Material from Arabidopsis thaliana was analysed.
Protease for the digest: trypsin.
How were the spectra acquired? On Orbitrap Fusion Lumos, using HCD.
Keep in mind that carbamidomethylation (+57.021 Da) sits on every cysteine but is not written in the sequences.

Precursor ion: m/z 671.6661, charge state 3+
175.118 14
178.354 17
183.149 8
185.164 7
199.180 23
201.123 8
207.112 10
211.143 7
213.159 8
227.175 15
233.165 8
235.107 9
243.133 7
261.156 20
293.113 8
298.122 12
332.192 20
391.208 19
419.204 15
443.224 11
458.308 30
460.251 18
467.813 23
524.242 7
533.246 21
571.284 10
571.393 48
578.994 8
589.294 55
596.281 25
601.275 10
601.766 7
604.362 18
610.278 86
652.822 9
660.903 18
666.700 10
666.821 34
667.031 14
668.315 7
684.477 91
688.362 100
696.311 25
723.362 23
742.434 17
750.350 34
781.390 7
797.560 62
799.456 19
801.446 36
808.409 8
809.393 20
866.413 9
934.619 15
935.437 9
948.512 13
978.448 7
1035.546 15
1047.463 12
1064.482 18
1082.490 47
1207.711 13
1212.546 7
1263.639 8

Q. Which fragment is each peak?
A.
  261.156 y3+
  332.192 y4+
  460.251 y5+
  589.294 y6+
  688.362 y7+
  801.446 y8+
  948.512 y9+
  1035.546 y10+
  1263.639 y12+
  596.281 y16+++
  227.175 b2+
  750.350 b6+
  978.448 b8+
  1212.546 b10+
  443.224 y5-NH3+
  571.284 y6-H2O+
  1047.463 b9-H2O+
  199.180 a2+

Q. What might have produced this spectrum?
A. LLYECAPMSFIVEQAGGK (confidence 99%)